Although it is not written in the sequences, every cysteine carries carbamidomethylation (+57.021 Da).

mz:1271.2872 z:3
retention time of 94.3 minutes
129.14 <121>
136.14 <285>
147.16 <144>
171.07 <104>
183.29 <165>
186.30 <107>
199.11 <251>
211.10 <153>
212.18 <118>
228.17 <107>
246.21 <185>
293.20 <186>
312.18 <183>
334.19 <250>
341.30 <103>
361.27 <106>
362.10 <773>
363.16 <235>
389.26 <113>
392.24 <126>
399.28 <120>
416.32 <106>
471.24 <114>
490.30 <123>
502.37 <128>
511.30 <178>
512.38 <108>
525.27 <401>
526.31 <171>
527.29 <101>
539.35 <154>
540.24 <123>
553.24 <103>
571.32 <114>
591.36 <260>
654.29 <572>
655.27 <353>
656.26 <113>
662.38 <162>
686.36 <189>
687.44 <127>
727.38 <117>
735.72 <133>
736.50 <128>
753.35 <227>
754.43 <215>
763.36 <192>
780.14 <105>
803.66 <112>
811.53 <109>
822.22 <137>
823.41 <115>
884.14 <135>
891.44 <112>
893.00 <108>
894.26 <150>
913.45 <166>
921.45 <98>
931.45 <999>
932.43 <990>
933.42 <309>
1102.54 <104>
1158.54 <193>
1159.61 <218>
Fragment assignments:
147.16,y1 +K
246.21,y2 +V
361.27,y3 +D
490.30,y4 +E
591.36,y5 +T
662.38,y6 +A
763.36,y7 +T
931.45,y9 +PA
1158.54,y12 +GGL
228.17,y2-H2O
136.14,Y immonium
Best candidate: [Formyl]-DGYYEVSVDKTNGEVTLAGGATSPLTGGLPATATEDVK (30%)
Precursor neutral mass: 3810.840 Da

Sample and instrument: Conditions of this sample: organism: Salmonella enterica serovar Typhimurium; material: cells; medium: M9CA medium with glucose. Protein digestion was performed with trypsin. The instrument used was Orbitrap Fusion Lumos. Expect fragment mass errors of up to 0.5 m/z.